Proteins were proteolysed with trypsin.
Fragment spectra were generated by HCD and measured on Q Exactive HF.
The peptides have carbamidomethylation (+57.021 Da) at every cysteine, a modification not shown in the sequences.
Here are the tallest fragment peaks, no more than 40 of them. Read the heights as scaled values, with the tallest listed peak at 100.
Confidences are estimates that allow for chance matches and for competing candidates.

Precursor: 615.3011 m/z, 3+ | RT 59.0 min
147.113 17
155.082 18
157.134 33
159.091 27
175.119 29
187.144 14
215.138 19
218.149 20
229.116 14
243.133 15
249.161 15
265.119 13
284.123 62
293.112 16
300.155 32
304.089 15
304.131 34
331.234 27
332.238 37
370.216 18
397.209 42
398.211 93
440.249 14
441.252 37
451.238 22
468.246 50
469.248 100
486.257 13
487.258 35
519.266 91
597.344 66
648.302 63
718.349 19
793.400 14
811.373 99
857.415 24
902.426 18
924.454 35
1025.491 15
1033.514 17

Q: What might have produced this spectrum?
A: {"FRNWNTTLYEGTWR": "99%"}

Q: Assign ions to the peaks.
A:
159.09 Imm-W
175.12 y1
519.27 y4
648.30 y5
718.35 b5
811.37 y6
902.43 b7-H2O
924.45 y7
1025.49 y8
1033.51 b8

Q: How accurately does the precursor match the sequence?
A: By calculation the m/z is 615.3007, which means an error of +0.7 ppm.